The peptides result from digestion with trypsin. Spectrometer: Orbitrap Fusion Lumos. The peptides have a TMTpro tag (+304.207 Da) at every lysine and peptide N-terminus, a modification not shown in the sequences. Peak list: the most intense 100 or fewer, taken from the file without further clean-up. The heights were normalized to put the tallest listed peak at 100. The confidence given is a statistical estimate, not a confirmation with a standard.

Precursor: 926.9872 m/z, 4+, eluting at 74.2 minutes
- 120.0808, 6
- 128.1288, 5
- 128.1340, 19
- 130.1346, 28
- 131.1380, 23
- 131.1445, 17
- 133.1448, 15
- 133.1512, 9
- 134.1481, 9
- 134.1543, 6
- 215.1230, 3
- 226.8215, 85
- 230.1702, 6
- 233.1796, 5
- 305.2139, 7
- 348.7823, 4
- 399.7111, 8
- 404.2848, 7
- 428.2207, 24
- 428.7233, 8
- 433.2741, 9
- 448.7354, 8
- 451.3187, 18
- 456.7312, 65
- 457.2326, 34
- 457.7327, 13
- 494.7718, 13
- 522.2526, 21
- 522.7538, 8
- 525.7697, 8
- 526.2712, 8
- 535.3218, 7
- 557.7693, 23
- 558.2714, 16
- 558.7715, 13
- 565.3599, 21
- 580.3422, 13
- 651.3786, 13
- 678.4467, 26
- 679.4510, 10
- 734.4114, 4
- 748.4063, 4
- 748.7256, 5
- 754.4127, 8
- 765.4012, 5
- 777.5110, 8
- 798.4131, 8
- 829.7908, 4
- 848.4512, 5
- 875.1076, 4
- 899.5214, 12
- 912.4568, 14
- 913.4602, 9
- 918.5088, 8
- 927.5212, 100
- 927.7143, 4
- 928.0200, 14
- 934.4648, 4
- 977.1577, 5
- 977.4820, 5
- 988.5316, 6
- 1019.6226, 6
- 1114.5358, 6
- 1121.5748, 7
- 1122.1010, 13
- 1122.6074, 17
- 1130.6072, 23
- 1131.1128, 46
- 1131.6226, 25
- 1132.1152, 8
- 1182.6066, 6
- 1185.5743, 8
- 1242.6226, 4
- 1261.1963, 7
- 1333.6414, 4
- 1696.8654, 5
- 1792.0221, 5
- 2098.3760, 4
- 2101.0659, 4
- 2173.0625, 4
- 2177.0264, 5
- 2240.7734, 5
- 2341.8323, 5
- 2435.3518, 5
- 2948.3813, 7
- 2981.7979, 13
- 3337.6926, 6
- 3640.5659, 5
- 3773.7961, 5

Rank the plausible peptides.
GAFAM(ox)GGMAAFIPSKDEEHNNQVLNK [very strong]

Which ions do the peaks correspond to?
451.3187 = y1; 565.3599 = y2; 678.4467 = y3; 777.5110 = y4; 1019.6226 = y6; 1130.6072 = y14++; 433.2741 = b2; 580.3422 = b3; 651.3786 = b4; 798.4131 = b5; 912.4568 = b7; 1114.5358 = b9; 1185.5743 = b10; 1122.1010 = y14-NH3++; 734.4114 = b5-CH4SO; 1121.5748 = b10-CH4SO; 120.0808 = imm F; 305.2139 = cleaved tag; 128.1288 = reporter; 128.1340 = reporter; 130.1346 = reporter; 131.1380 = reporter; 131.1445 = reporter; 133.1448 = reporter; 133.1512 = reporter; 134.1481 = reporter; 134.1543 = reporter; 679.4510 = y3 isotope; 913.4602 = b7 isotope; 1122.6074 = y14-NH3++ isotope; 1131.1128 = y14++ isotope; 1131.6226 = y14++ 2nd isotope; 1132.1152 = y14++ 3rd isotope

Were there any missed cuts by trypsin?
1 missed, following K15.

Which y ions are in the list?
y1, y2, y3, y4, y6 and y14.

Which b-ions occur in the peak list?
b2, b3, b4, b5, b7, b9 and b10.

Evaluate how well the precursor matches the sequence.
We calculate m/z 926.9891, so the error is -2.0 ppm.